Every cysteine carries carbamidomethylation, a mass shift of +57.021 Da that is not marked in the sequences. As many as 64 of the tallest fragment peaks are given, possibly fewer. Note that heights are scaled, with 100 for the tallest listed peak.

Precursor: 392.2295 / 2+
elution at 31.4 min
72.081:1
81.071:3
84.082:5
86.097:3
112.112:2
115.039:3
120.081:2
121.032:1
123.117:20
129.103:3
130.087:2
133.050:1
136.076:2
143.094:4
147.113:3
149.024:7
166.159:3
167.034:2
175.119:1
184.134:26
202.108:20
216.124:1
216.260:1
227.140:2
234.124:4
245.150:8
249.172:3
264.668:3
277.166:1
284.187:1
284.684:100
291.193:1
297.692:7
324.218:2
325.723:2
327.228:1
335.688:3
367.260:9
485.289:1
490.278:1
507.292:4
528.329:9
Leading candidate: (+26.02)-IHGVGFK
Match confidence: 30%
Assignments:
147.11 y1
507.29 y5
277.17 b2
490.28 b5
129.10 y1-H2O
130.09 y1-NH3
112.11 a1
249.17 a2
72.08 imm(V)
84.08 imm(K-NH3)
86.10 imm(L/I)
120.08 imm(F)

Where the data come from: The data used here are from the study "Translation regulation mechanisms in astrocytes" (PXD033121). Taxon: Mus musculus. Protein digestion was performed with trypsin. Mass spectrometer: Q Exactive HF. Fragmentation method: HCD.